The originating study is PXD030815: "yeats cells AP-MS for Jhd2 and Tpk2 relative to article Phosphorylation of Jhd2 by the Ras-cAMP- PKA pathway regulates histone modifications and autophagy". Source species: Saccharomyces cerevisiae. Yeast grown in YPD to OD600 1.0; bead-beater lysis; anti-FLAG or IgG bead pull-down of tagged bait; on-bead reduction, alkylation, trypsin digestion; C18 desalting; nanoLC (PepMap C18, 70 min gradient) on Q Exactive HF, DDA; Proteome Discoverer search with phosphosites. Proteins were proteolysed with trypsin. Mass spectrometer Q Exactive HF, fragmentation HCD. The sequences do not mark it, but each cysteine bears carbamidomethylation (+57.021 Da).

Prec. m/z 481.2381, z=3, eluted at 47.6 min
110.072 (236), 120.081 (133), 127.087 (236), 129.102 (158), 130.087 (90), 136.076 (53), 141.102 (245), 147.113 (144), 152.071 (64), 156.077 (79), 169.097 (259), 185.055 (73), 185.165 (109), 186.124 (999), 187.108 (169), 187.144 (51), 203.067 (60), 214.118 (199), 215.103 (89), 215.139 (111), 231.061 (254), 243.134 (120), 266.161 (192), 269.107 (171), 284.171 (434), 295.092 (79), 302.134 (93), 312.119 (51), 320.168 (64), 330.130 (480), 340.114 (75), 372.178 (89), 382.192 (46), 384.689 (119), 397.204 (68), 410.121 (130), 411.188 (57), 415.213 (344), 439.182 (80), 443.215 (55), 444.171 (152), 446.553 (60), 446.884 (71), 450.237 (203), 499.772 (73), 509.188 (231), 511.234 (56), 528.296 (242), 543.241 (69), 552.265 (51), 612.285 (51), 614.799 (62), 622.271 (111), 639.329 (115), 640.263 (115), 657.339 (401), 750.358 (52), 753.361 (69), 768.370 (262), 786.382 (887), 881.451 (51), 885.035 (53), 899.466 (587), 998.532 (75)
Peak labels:
m/z 186.124: a2
m/z 786.382: y6
m/z 899.466: y7
m/z 330.130: int(VDD)
m/z 284.171: y2
m/z 657.339: y5
m/z 415.213: y3
m/z 768.370: y6-18
m/z 231.061: int(DD)
m/z 528.296: y4
m/z 110.072: imm(H)
m/z 450.237: y7^2
m/z 214.118: b2
m/z 266.161: y2-18
m/z 269.107: int(MH)
m/z 187.108: int(VD-28)
m/z 129.102: y1-18
m/z 444.171: b4
m/z 147.113: y1
m/z 243.134: int(IE)
m/z 384.689: y6-18^2
m/z 639.329: y5-18
m/z 215.139: int(IE-28)
m/z 130.087: y1-17
m/z 372.178: int(IEE)
m/z 215.103: int(VD)
m/z 998.532: y8
m/z 499.772: y8^2
m/z 543.241: b5
m/z 397.204: y3-18
m/z 320.168: y5-18^2
m/z 614.799: y10^2
m/z 203.067: int(DD-28)
m/z 511.234: int(EIMH)
m/z 443.215: int(DDVI)
m/z 881.451: y7-18
m/z 312.119: b3-17
m/z 382.192: int(IMH)
ID: NVDDVIEEIMHK
How sure: confident, 99%
Also possible: none
Modified residues: none
Monoisotopic mass: 1440.6919 Da
Intensity explained: 75%
Bond coverage: 9 of 11
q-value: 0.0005
From protein: Ribosome maturation protein SDO1 (SDO1, Q07953)
Position in protein: 79-90
Organism: Saccharomyces cerevisiae
Precursor neutral mass: 1440.692 Da
Peptide ends: one end was not made by the enzyme